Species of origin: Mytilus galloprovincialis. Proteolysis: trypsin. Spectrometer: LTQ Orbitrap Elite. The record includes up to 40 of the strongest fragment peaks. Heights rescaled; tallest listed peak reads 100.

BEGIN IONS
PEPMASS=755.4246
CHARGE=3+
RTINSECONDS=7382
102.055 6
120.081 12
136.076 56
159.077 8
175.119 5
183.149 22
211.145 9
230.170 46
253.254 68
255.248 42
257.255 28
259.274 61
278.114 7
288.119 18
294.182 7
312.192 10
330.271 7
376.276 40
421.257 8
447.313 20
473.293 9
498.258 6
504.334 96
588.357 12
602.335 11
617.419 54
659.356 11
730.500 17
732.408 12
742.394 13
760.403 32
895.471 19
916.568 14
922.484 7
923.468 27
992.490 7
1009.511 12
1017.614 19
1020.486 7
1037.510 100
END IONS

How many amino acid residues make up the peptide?
17 residues long.

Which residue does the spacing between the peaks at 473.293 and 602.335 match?
Taking the difference yields 129.042, in agreement with glutamate (E), residue mass 129.043.

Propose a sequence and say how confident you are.
- DK[+229.1629]EGTYNPITGELIGAK[+229.1629] [0.99]

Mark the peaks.
102.055: E immonium; 136.076: Y immonium; 159.077: int(GT); 183.149: int(PI-CO); 211.145: int(PI); 230.170: whole tag; 278.114: int(YN); 288.119: int(EGT); 294.182: int(PIT-H2O); 312.192: int(PIT); 376.276: y1; 447.313: y2; 473.293: b2; 498.258: int(PITGE); 504.334: y3; 602.335: b3; 617.419: y4; 659.356: b4; 730.500: y5; 732.408: a5; 742.394: b5-H2O; 760.403: b5; 895.471: a6; 916.568: y7; 923.468: b6; 1009.511: a7; 1017.614: y8; 1020.486: b7-NH3; 1037.510: b7

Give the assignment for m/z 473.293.
Peak m/z 473.293 -> b2: the first 2 residues (DK), charge 1+.

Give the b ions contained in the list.
b2, b3, b4, b5, b6 and b7.

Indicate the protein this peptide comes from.
Microtubule-associated protein Jupiter (MGAL_10B036561, A0A8B6CCQ8), residues 459 to 475.

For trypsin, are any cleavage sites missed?
1 in total, after K2.